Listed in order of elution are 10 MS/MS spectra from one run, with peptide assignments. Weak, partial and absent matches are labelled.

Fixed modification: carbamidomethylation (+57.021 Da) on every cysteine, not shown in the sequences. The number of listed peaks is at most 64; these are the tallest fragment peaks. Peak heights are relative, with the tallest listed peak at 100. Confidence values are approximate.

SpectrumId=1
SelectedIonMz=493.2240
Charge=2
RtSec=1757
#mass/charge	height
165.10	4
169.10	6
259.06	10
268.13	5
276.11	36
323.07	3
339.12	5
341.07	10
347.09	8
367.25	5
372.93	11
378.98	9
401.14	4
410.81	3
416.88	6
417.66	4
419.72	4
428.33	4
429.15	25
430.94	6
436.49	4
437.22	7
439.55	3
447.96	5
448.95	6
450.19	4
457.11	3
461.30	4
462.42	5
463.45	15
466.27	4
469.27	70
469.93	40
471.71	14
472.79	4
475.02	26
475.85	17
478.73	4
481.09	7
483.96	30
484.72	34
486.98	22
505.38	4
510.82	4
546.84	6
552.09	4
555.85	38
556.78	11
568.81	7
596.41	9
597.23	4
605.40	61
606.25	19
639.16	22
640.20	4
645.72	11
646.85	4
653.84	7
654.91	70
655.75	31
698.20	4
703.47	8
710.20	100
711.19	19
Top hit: FQASDM[Dioxidation]VR (prob. 90%)
Theoretical neutral mass: 984.4335 Da
Mass error: -0.0 ppm
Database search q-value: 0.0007
Neutral mass: 984.433 Da
Ions assigned: b2-NH3 259.06, b2 276.11, b3 347.09, y3 437.22, precursor-H2O²⁺ 483.96, y4 552.09, y5 639.16, y5+i 640.20, y6 710.20, y6+i 711.19

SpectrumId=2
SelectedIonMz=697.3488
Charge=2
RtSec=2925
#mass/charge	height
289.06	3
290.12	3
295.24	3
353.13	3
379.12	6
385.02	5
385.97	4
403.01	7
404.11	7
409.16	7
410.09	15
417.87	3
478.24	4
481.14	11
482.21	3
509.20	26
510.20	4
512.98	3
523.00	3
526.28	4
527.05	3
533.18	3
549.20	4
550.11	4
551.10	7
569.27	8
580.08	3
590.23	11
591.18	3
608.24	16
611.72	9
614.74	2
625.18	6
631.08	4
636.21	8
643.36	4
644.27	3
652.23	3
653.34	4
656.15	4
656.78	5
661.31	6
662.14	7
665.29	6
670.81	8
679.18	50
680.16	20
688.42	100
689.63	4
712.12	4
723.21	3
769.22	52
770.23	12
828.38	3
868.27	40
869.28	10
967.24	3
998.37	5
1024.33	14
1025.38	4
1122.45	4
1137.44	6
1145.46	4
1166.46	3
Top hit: QQIGVVGM[Dioxidation]AVM[Oxidation]GR (prob. 90%)
Theoretical neutral mass: 1392.6854 Da
Mass error: -1.7 ppm
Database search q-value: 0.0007
Neutral mass: 1392.683 Da
Ions assigned: b3-NH3 353.13, y3 379.12, y7²⁺ 385.02, b4-H2O 409.16, b4-NH3 410.09, y4 478.24, b5-NH3 509.20, b5-NH3+i 510.20, b5 526.28, y5 549.20, b6-NH3 608.24, b6 625.18, b7-NH3 665.29, precursor-H2O²⁺ 688.42, y6 712.12, y7 769.22, y7+i 770.23, y8 868.27, y8+i 869.28, b10-NH3 998.37, y10 1024.33, y10+i 1025.38, y11 1137.44, b11-NH3 1145.46

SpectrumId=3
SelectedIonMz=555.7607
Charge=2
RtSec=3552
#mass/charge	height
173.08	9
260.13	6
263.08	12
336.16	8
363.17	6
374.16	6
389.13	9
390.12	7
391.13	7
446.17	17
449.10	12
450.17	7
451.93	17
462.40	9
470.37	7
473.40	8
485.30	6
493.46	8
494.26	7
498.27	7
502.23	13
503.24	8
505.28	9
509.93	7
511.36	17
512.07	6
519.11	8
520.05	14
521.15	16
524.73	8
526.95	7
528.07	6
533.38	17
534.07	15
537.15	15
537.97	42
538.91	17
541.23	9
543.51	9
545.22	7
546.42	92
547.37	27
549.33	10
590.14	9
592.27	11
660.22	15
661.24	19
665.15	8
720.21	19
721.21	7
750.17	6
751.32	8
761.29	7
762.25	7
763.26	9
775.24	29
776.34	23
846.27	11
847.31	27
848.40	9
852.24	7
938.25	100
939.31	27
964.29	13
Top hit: TAM[Dioxidation]DDVWLK (prob. 90%)
Theoretical neutral mass: 1109.5063 Da
Mass error: +0.5 ppm
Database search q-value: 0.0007
Neutral mass: 1109.507 Da
Ions assigned: b2 173.08, y2 260.13, y3 446.17, y8²⁺ 505.28, y4 545.22, precursor-H2O²⁺ 546.42, y5 660.22, b6 665.15, y6 775.24, y7 938.25, y7+i 939.31, b8 964.29

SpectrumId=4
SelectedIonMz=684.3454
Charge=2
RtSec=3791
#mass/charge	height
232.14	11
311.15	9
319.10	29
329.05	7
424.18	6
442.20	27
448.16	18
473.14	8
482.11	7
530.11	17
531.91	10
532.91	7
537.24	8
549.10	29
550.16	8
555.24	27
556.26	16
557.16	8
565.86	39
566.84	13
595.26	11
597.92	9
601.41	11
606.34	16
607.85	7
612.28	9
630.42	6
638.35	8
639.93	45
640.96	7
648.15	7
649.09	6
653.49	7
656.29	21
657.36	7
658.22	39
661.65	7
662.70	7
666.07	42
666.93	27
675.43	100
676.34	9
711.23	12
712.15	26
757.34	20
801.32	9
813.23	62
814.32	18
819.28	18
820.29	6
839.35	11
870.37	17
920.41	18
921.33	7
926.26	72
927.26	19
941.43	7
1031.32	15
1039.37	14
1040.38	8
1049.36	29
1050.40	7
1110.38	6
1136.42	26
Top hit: GVTAIITM[Dioxidation]TESGR (prob. 90%)
Theoretical neutral mass: 1366.6762 Da
Mass error: +0.0 ppm
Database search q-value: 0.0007
Neutral mass: 1366.676 Da
Ions assigned: y2 232.14, b4-H2O 311.15, y3 319.10, b4 329.05, b5-H2O 424.18, b5 442.20, y4 448.16, b6-H2O 537.24, y5 549.10, y5+i 550.16, b6 555.24, y11²⁺ 606.34, b7-H2O 638.35, b7 656.29, b7+i 657.36, precursor-H2O²⁺ 675.43, y6 712.15, b8-H2O 801.32, y7 813.23, y7+i 814.32, b8 819.28, b8+i 820.29, b9 920.41, b9+i 921.33, y8 926.26, y8+i 927.26, b10-H2O 1031.32, y9 1039.37, y9+i 1040.38, b10 1049.36, b10+i 1050.40, y10 1110.38, b11 1136.42

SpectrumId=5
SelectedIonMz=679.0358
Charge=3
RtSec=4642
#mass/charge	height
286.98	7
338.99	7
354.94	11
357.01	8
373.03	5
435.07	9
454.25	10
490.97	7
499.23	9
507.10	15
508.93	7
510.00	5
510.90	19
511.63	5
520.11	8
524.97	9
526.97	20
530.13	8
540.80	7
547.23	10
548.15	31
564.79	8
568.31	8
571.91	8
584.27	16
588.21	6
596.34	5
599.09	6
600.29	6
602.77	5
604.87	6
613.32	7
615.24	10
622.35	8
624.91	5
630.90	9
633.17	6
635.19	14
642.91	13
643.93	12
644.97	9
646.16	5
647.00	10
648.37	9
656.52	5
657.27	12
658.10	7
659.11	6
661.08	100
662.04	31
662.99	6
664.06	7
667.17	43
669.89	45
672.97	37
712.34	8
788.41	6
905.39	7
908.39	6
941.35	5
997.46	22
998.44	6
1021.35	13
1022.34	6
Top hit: no reliable match
Neutral mass: 2034.086 Da

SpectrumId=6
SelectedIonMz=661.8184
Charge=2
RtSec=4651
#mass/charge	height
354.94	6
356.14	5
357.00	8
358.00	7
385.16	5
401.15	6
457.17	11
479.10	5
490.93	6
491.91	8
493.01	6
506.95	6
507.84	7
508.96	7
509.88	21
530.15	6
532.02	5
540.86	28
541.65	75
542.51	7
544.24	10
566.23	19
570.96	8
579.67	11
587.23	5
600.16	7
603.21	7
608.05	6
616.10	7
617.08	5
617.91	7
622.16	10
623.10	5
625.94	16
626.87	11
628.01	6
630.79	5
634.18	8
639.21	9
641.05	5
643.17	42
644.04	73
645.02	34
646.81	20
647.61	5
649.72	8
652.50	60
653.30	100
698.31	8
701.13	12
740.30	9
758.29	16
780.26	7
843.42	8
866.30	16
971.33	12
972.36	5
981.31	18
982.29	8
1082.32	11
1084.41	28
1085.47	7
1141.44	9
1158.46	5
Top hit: VEIDPM[Oxidation]GNVLGY (prob. 95%)
Theoretical neutral mass: 1321.6224 Da
Mass error: -0.1 ppm
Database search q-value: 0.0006
Neutral mass: 1321.622 Da
Termini: one end was not made by the enzyme
Ions assigned: b4 457.17, y6 622.16, y6+i 623.10, precursor-H2O²⁺ 652.50, b6 701.13, b7-H2O 740.30, b7 758.29, y8 866.30, b9 971.33, b9+i 972.36, y9 981.31, y9+i 982.29, b10 1084.41, b10+i 1085.47, b11 1141.44

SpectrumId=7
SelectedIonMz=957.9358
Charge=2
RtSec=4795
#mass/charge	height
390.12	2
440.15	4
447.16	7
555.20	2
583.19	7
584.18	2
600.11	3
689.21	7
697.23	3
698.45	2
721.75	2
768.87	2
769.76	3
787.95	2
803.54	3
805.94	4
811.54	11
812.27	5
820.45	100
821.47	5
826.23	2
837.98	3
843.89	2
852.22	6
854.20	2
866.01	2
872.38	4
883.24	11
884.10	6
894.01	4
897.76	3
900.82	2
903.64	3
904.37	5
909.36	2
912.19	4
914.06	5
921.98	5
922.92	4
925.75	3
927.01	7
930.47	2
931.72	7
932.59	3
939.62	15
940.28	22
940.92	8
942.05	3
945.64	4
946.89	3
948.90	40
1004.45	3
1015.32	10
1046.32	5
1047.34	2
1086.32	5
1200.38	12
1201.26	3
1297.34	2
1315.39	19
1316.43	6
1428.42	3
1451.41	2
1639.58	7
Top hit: QFPNIDNAYM[Dioxidation]ELGTNR (prob. 90%)
Theoretical neutral mass: 1913.8578 Da
Mass error: -0.4 ppm
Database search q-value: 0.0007
Neutral mass: 1913.857 Da
Ions assigned: y3 390.12, y4 447.16, b5-NH3 583.19, b5-NH3+i 584.18, b5 600.11, y6 689.21, b6-H2O 697.23, b7-NH3 812.27, y14²⁺ 820.45, y7 852.22, b8-NH3 883.24, b8-NH3+i 884.10, precursor-H2O²⁺ 948.90, y8 1015.32, b9-NH3 1046.32, b9-NH3+i 1047.34, y9 1086.32, y10 1200.38, y10+i 1201.26, y11-H2O 1297.34, y11 1315.39, y11+i 1316.43, y12 1428.42, b12-NH3 1451.41, y14 1639.58

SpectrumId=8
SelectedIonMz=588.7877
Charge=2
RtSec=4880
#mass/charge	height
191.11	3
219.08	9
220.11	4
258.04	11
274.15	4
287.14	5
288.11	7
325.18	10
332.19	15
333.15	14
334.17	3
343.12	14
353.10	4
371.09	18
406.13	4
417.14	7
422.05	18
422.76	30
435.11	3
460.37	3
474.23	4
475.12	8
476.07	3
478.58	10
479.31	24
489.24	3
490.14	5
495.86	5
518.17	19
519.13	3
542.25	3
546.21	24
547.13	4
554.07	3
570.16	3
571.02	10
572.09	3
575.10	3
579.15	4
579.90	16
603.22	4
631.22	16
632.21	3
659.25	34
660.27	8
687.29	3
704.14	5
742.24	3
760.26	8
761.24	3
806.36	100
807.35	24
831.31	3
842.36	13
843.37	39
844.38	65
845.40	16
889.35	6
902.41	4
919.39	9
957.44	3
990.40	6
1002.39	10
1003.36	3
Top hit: WFPDLDDIR (prob. 98%)
Theoretical neutral mass: 1175.5611 Da
Mass error: -0.2 ppm
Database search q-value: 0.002
Neutral mass: 1175.561 Da
Termini: one end was not made by the enzyme
Ions assigned: y2 288.11, y4 518.17, y4+i 519.13, b4 546.21, b4+i 547.13, precursor-H2O²⁺ 579.90, y5 631.22, y5+i 632.21, b5 659.25, b5+i 660.27, y7 843.37, b7 889.35, y8 990.40, b8 1002.39, b8+i 1003.36

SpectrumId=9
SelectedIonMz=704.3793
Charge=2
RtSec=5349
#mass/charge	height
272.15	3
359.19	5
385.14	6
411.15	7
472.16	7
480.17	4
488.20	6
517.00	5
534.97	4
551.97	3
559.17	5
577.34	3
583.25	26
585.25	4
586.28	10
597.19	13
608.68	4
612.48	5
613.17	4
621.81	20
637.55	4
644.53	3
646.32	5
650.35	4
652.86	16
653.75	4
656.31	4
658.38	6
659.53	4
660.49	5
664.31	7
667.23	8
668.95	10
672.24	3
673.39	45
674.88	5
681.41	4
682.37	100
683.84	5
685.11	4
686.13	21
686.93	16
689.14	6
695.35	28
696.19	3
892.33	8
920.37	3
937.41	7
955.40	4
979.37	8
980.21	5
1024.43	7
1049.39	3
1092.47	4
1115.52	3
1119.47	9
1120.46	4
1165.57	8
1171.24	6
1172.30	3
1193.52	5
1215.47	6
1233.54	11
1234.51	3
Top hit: TLTLSGM[Dioxidation]LAEAIR (prob. 90%)
Theoretical neutral mass: 1406.7439 Da
Mass error: +0.1 ppm
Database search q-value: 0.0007
Neutral mass: 1406.744 Da
Ions assigned: y3 359.19, b4-H2O 411.15, y5 559.17, y11²⁺ 597.19, y6 672.24, precursor-H2O²⁺ 695.35, b9 920.37, y9 979.37, y9+i 980.21, b10 1049.39, y11 1193.52, b12-H2O 1215.47, b12 1233.54, b12+i 1234.51

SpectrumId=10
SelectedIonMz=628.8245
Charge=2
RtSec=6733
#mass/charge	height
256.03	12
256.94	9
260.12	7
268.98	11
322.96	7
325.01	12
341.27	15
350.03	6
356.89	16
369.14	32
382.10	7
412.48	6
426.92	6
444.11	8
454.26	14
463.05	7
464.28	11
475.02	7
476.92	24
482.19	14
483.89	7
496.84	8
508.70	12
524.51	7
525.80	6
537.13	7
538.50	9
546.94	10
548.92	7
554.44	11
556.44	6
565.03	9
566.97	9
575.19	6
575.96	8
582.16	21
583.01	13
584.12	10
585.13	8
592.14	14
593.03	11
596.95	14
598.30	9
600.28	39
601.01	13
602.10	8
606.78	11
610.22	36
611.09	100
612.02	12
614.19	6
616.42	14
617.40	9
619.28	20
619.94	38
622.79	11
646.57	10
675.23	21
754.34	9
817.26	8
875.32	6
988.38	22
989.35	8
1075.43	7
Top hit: LEFLGDSILSY (prob. 45%); or another sequence or form (prob. 55%)
Neutral mass: 1255.634 Da
Ions assigned: y2 268.98, y3 382.10, y5 582.16, precursor-H2O²⁺ 619.94, b6 675.23, y7 754.34, b8 875.32, b9 988.38, b9+i 989.35, b10 1075.43

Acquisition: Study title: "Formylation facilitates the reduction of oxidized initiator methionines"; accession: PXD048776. Sample from Escherichia coli. The study asks how formylation or acetylation of initiator methionines affects their oxidation and their enzymatic reduction by methionine sulfoxide reductases. These two runs appear to be in vitro assays of a formylated MobB N-terminal substrate reduced by MsrA or by MsrB. The sample: method: C18 nanoLC, Orbitrap Fusion Lumos, positive mode, DDA CID. Proteins were proteolysed with trypsin. For these spectra the fragmentation method was CID. MS2 resolution: low (0.5 m/z tolerance).